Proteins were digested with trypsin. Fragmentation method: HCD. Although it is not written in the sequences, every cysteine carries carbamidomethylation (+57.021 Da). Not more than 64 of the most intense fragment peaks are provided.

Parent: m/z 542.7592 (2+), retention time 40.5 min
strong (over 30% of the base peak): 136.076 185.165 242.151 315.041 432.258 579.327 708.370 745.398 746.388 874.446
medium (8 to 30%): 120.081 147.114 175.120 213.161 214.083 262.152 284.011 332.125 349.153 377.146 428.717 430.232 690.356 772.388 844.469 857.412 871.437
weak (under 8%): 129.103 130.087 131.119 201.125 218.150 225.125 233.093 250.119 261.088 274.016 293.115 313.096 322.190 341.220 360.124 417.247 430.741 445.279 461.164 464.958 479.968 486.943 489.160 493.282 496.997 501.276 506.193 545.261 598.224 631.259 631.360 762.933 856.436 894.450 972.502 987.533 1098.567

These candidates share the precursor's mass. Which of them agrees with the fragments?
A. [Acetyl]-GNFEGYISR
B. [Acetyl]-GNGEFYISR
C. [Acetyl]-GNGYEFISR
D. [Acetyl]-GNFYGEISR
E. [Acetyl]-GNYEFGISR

E, which is [Acetyl]-GNYEFGISR.

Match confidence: secure, 99%
Labelled peaks: imm(F) at 120.081, imm(Y) at 136.076, y1 at 175.120, internal IS at 201.125, b2 at 214.083, y2 at 262.152, internal YE at 293.115, a3 at 349.153, b3-NH3 at 360.124, b3 at 377.146, y4 at 432.258, b4-NH3 at 489.160, b4 at 506.193, y5 at 579.327, y6-H2O at 690.356, y6 at 708.370, y7 at 871.437